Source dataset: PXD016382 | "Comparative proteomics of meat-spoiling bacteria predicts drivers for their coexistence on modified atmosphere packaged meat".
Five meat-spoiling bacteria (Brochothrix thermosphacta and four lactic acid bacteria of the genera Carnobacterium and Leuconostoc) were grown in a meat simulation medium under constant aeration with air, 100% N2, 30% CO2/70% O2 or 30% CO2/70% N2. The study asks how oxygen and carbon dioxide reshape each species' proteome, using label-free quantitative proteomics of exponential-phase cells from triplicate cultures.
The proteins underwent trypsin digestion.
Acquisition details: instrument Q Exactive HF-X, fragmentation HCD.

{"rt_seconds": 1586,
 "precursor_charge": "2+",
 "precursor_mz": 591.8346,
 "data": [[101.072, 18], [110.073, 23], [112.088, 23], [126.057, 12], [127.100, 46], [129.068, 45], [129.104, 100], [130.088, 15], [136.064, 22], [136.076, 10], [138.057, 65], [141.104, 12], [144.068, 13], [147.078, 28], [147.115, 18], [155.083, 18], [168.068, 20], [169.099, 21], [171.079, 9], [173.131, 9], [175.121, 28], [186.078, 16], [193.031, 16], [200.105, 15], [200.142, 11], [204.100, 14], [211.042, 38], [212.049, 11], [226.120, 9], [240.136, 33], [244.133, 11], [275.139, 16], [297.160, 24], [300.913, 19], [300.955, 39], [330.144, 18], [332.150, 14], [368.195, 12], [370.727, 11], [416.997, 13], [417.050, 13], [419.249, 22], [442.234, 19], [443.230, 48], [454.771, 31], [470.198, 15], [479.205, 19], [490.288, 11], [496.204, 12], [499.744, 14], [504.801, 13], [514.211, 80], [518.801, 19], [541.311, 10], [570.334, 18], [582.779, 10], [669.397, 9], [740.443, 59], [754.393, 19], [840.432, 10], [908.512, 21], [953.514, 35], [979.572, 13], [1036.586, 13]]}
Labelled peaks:
147.078  y2+ +AG
204.100  y3+ +G
275.139  y4+ +A
443.230  y6+ +PA
669.397  b7+
740.443  b8+ +A
370.727  b8++
419.249  b9++ +P
908.512  b10+ +A
454.771  b10++
979.572  b11+ +A
490.288  b11++
1036.586  b12+ +G
518.801  b12++
129.068  y2-H2O+
200.105  int(AAG)
226.120  int(TAA-H2O)
240.136  int(AAP)
244.133  int(TAA)
297.160  int(PAAG)
368.195  int(PAAGA)
442.234  int(PTTAA)
Peptide call: VAKPTTAAPAAGAG (likely)
Precursor neutral mass: 1181.655 Da